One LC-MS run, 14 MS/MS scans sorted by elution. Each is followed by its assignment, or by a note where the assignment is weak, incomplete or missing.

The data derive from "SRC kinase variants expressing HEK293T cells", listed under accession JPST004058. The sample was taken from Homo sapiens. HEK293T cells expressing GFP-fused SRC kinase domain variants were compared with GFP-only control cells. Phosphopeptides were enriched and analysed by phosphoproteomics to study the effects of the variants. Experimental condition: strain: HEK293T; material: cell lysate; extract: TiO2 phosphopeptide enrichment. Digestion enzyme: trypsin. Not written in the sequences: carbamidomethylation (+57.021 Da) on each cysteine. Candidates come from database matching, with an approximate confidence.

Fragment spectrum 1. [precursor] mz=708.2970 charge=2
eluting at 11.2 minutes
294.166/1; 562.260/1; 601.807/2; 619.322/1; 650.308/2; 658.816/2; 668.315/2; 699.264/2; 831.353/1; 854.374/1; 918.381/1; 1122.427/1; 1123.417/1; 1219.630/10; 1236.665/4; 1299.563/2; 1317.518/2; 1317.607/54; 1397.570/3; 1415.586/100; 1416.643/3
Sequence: RHS(ph)TSSLS(ph)PQR
Estimated probability: 0.25
Also possible: RHS(ph)TSS(ph)LSPQR (0.20); RHS(ph)TS(ph)SLSPQR (0.10); RHST(ph)SSLS(ph)PQR (0.10)
The site of the modification is ambiguous.
Fragment annotation (first sequence): 294.166: b2, 831.353: b7-H2O, 854.374: y7, 918.381: b8-H3PO4, 1122.427: y9, 1415.586: precursor

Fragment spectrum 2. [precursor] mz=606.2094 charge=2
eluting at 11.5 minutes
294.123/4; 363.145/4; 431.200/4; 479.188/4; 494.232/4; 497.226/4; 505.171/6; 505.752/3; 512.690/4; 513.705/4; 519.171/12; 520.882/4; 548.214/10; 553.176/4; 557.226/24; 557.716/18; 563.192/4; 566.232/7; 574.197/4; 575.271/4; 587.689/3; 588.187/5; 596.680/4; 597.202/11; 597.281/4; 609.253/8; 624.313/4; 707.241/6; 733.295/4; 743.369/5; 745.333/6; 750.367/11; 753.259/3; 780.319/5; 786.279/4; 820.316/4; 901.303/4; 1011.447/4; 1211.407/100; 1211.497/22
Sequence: SS(ph)HSLDY(ph)DK
Estimated probability: 0.85
Also possible: S(ph)SHSLDY(ph)DK (0.10)
The site of the modification is ambiguous.
Chemical formula: C44H68N12O24P2
Order not shown by the fragments: S1-S2, S4-D6, Y7-K9
Fragment annotation (first sequence): 294.123: b3-H3PO4, 479.188: y7²⁺, 494.232: b5-H3PO4, 505.171: y3, 513.705: y8-H3PO4²⁺, 597.202: precursor-H2O²⁺, 707.241: b6, 820.316: y6, 1211.407: precursor

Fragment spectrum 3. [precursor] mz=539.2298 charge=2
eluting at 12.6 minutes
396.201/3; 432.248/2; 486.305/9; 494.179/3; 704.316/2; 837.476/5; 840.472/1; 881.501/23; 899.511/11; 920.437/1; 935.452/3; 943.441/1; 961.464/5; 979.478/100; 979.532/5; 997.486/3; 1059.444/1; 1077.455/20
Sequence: S(ph)RTS(ph)PITR
Estimated probability: 0.65
Also possible: SRT(ph)S(ph)PITR (0.15); S(ph)RT(ph)SPITR (0.05)
The site of the modification is ambiguous.
Fragment annotation (first sequence): 486.305: y4, 494.179: b4-H3PO4, 704.316: b6-H3PO4, 1077.455: precursor

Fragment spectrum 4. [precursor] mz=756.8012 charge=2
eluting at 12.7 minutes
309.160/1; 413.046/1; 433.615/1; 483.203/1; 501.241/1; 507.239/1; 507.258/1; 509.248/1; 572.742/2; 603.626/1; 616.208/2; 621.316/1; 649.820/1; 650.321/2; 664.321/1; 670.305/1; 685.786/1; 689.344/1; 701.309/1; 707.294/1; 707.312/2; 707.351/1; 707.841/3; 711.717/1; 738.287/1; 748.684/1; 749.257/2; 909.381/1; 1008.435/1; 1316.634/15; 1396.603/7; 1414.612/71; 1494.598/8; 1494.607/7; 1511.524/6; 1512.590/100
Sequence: KAES(ph)T(ph)ESIGSSEK
Estimated probability: 0.40
Also possible: KAES(ph)TES(ph)IGSSEK (0.35); KAEST(ph)ES(ph)IGSSEK (0.10)
The site of the modification is ambiguous.
Fragment annotation (first sequence): 483.203: b9-H3PO4²⁺, 507.239: y5, 689.344: y7-H2O, 707.351: y7, 1512.590: precursor

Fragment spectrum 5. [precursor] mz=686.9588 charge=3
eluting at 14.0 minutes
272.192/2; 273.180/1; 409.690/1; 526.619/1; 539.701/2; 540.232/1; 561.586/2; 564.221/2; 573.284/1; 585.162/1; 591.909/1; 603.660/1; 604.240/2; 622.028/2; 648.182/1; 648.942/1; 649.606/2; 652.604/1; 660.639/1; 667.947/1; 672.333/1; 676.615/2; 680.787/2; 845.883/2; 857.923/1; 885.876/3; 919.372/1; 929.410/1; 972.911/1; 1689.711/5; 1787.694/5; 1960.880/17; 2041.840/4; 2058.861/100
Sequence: NSSPEDRYEEQERS(ph)PR
Estimated probability: 0.55
Also possible: NSSPEDRY(ph)EEQERSPR (0.30)
The site of the modification is ambiguous.
Fragment annotation (first sequence): 604.240: b10²⁺, 648.942: y15³⁺, 885.876: y13²⁺, 929.410: y14²⁺, 972.911: y15²⁺, 1689.711: b14-H3PO4, 1787.694: b14, 2058.861: precursor

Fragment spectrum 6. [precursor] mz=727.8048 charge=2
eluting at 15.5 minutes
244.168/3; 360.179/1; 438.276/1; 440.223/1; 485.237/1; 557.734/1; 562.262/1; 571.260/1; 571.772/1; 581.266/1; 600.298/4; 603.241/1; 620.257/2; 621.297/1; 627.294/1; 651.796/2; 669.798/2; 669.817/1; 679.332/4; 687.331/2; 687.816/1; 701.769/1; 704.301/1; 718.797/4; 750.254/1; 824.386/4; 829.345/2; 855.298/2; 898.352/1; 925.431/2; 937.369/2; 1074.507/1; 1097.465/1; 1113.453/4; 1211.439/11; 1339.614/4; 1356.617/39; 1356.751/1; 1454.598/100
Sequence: SQS(ph)FTHSPSGDPK
Estimated probability: 0.95
Also possible: n/a
Chemical formula: C58H88N17O25P
Order not shown by the fragments: S1-Q2, S3-F4, P8-D11, P12-K13
Fragment annotation: 244.168: y2, 485.237: y5-H2O, 571.260: y11-H3PO4²⁺, 600.298: y6, 620.257: y11²⁺, 687.331: y7, 718.797: precursor-H2O²⁺, 750.254: b6-H2O, 824.386: y8, 855.298: b7, 925.431: y9, 1113.453: b11-H3PO4, 1211.439: b11, 1454.598: precursor

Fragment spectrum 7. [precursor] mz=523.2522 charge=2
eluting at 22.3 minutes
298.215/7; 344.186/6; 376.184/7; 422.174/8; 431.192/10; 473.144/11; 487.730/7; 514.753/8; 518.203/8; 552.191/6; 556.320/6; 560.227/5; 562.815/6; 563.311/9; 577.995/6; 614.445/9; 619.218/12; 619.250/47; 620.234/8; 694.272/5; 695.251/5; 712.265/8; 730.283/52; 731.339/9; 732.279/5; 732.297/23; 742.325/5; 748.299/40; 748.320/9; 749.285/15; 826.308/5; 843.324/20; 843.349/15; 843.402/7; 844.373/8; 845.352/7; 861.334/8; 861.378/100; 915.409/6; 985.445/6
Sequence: ALIETY(ph)QK
Estimated probability: 0.99
Also possible: n/a
Chemical formula: C44H73N10O17P
Order not shown by the fragments: Y6-K8
Fragment annotation: 298.215: b3, 431.192: y6²⁺, 473.144: internal TY(ph)Q, 487.730: y7²⁺, 518.203: y3, 619.250: y4, 730.283: y5-H2O, 748.299: y5, 861.378: y6

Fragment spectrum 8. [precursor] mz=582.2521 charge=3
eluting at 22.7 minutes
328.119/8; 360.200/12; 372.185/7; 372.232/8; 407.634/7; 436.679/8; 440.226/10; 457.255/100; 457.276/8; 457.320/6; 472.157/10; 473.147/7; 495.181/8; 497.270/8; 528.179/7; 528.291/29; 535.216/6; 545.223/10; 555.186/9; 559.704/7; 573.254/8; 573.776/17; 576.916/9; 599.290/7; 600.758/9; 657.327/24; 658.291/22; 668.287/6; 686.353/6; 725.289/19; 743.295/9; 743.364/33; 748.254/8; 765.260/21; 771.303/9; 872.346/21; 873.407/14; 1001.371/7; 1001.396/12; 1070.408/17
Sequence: VEY(ph)TLGEESEAPGQR
Estimated probability: 0.99
Also possible: n/a
Chemical formula: C70H110N19O31P
Order not shown by the fragments: V1-Y3, T4-G6, G13-R15
Fragment annotation: 360.200: y3, 440.226: y4-NH3, 457.255: y4, 472.157: b3, 528.291: y5, 555.186: b4-H2O, 657.327: y6, 725.289: b6-H2O, 743.295: b6, 872.346: b7, 873.407: y8, 1001.396: b8, 1070.408: b9-H2O

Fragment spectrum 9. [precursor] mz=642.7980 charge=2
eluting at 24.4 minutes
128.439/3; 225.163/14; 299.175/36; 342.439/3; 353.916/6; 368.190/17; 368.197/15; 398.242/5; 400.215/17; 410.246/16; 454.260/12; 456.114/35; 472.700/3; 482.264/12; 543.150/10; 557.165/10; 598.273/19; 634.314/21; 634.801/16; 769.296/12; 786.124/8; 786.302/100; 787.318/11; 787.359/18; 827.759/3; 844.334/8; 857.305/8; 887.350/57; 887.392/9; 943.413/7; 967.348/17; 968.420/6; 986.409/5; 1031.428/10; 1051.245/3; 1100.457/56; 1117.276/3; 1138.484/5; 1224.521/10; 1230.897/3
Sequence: ALNVTPDY(ph)SPK
Estimated probability: 0.99
Also possible: n/a
Chemical formula: C54H86N13O21P
Order not shown by the fragments: A1-L2, P6-P10
Fragment annotation: 299.175: b3, 398.242: b4, 456.114: internal PDY(ph), 482.264: b5-NH3, 557.165: internal TPDY(ph), 598.273: y10-H2O²⁺, 786.302: y6, 887.350: y7, 968.420: y8-H2O, 986.409: y8, 1100.457: y9, 1138.484: b10

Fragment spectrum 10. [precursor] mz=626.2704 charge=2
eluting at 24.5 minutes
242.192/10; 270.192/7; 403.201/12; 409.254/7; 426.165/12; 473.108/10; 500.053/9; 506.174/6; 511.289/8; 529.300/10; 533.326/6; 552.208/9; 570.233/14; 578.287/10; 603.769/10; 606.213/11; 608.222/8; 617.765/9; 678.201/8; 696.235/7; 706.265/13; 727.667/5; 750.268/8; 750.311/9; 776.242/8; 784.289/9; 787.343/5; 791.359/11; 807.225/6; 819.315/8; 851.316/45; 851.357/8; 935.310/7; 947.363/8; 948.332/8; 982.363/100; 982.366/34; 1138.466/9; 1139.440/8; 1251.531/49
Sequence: LGVMTY(ph)SDTGK
Estimated probability: 0.99
Also possible: n/a
Chemical formula: C50H83N12O21PS
Order not shown by the fragments: G2-V3, Y6-D8, T9-K11
Fragment annotation: 426.165: y7²⁺, 617.765: precursor-NH3²⁺, 750.268: y6, 851.316: y7, 947.363: b8, 982.363: y8, 1138.466: y10, 1251.531: precursor

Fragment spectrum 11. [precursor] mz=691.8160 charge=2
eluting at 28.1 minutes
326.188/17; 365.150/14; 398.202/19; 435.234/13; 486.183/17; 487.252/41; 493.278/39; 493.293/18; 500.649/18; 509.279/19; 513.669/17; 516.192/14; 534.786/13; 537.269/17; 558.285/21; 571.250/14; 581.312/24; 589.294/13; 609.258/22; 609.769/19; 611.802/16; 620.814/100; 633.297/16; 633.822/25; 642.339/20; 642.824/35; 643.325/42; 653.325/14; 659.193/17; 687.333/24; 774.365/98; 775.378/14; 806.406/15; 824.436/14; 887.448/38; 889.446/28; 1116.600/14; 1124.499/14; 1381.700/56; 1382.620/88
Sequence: TS(ph)GGLLSEAPNEK
Estimated probability: 0.55
Also possible: T(ph)SGGLLSEAPNEK (0.35)
The site of the modification is ambiguous.
Fragment annotation (first sequence): 398.202: b5-H3PO4, 487.252: y4, 558.285: y5, 609.258: b6, 642.824: precursor-H3PO4²⁺, 643.325: precursor-H3PO4²⁺ M+1, 687.333: y6, 774.365: y7, 887.448: y8, 1382.620: precursor

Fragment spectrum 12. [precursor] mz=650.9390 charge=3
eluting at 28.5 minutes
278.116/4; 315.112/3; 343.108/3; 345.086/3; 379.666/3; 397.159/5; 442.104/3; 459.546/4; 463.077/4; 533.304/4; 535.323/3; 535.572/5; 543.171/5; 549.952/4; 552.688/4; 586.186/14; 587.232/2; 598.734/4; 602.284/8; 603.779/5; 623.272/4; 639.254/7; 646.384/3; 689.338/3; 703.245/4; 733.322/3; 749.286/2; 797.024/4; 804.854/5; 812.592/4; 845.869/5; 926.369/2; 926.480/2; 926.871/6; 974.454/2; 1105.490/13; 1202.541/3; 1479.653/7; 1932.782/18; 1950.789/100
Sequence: VY(ph)ENYPTY(ph)DLTERK
Estimated probability: 0.98
Also possible: n/a
Chemical formula: C81H121N19O33P2
Order not shown by the fragments: T7-D9, T11-K14
Fragment annotation: 315.112: a2, 343.108: b2, 533.304: y4, 586.186: b4, 646.384: y5, 804.854: y12²⁺, 926.369: y13²⁺, 1105.490: y8, 1202.541: y9, 1479.653: y11, 1950.789: precursor

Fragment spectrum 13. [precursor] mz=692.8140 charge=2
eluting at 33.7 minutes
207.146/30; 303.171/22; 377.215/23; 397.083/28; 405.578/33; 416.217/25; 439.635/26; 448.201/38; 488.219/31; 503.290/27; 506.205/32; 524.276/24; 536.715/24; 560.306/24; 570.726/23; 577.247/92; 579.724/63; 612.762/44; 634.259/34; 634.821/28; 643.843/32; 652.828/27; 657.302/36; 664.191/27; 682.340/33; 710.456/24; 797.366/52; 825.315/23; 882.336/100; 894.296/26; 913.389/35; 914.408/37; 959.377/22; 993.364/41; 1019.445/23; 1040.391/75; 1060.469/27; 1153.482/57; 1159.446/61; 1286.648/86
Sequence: LLFEGAGS(ph)NPGDK
Estimated probability: 0.90
Also possible: n/a
Chemical formula: C57H90N15O23P
Order not shown by the fragments: F3-E4, A6-N9, P10-K13
Fragment annotation: 416.217: y4, 503.290: b4, 560.306: b5, 570.726: y11-H2O²⁺, 579.724: y11²⁺, 825.315: y8, 882.336: y9, 913.389: y10-H3PO4, 993.364: y10-H2O, 1060.469: y11-H3PO4

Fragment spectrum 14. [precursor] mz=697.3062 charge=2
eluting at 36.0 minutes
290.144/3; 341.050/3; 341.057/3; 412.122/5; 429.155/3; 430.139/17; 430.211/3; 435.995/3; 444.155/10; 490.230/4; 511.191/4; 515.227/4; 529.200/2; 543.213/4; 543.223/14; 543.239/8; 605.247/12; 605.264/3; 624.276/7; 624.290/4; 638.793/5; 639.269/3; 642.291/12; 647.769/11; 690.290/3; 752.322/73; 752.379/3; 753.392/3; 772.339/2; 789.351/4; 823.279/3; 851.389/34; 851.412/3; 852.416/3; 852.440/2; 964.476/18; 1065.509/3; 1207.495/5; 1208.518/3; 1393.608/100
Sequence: VSY(ph)LVFDEADR
Estimated probability: 0.99
Also possible: n/a
Chemical formula: C59H89N14O23P
Order not shown by the fragments: E8-A9, D10-R11
Fragment annotation: 290.144: y2, 412.122: b3-H2O, 430.139: b3, 444.155: internal SY(ph)L, 490.230: y4, 515.227: a4, 543.223: b4, 605.247: y5, 624.276: b5-H2O, 639.269: y10-NH3²⁺, 642.291: b5, 647.769: y10²⁺, 752.322: y6, 789.351: b6, 851.389: y7, 964.476: y8, 1207.495: y9, 1393.608: precursor